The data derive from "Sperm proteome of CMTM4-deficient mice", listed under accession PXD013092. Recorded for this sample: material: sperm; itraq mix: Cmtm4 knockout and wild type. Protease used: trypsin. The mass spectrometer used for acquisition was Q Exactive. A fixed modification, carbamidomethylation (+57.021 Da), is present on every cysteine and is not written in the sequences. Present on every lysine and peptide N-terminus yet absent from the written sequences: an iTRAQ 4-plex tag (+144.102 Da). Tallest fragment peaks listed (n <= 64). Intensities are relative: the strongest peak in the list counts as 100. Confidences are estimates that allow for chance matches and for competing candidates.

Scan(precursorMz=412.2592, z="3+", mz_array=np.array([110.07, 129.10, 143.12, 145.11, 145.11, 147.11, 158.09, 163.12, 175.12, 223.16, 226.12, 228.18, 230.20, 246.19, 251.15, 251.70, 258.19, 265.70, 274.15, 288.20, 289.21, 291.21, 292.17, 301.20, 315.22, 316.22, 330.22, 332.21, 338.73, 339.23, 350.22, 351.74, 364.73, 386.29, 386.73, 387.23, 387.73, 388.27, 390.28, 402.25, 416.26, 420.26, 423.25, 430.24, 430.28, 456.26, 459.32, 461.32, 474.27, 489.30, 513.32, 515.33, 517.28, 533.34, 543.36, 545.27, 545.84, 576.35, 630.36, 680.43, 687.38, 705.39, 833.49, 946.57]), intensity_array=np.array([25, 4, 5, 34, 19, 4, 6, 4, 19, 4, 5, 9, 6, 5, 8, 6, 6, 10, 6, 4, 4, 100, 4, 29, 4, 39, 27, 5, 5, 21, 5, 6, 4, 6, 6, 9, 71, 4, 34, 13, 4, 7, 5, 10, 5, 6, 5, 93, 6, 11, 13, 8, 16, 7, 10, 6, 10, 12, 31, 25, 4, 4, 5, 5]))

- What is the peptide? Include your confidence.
  IKEN(deam)AVK (90%)

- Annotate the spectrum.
  145.11 (intact tag) | 230.20 (a1) | 258.19 (b1) | 265.70 (b2++) | 291.21 (y1) | 330.22 (b3++) | 387.73 (b4++) | 390.28 (y2) | 402.25 (internal KE) | 423.25 (b5++) | 461.32 (y3) | 489.30 (y6++) | 517.28 (internal KEN(deam)) | 576.35 (y4) | 687.38 (y5-H2O) | 705.39 (y5)

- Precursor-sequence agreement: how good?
  The calculated m/z comes out at 412.2625, for an error of -8.1 ppm.

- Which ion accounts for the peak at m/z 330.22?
  Peak m/z 330.22 -> b3++: the first 3 residues (IKE), charge 2+.